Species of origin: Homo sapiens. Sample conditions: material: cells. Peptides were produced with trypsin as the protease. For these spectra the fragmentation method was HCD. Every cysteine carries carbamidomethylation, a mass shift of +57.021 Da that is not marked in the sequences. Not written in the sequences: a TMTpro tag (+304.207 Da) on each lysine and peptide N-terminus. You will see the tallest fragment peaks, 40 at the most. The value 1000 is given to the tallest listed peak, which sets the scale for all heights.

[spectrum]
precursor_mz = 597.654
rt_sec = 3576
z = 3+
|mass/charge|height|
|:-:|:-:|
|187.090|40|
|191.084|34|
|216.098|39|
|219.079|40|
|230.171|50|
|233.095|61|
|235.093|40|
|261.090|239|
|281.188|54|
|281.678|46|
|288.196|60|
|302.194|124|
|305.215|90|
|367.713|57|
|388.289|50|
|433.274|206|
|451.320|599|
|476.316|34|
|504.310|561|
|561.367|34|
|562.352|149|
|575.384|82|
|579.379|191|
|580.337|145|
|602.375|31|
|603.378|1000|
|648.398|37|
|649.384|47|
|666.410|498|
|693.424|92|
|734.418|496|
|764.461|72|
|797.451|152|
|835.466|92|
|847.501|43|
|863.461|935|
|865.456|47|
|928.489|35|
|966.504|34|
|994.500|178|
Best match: QAVMEMMSQK [firm, 99%]
Modifications: only the fixed ones
Chemical formula: C63[13C]14H133N15[15N]4O22S3
Intensity explained: 87%
Protein match: Prefoldin subunit 5 (PFDN5, Q99471)
Order taken from the database: none
Fragment assignments: 603.378 b3, 863.461 b5, 451.320 y1, 504.310 b2, 666.410 y3, 734.418 b4, 261.090 internal ME, 433.274 b1, 579.379 y2, 994.500 b6, 797.451 y4, 562.352 y2-NH3, 835.466 a5, 305.215 intact tag, 575.384 a3, 233.095 internal ME-CO, 649.384 y3-NH3, 281.678 y2-NH3(2+), 219.079 internal MS, 216.098 internal SQ, 648.398 y3-H2O, 928.489 y5, 476.316 a2, 561.367 y2-H2O, 966.504 a6, 191.084 internal MS-CO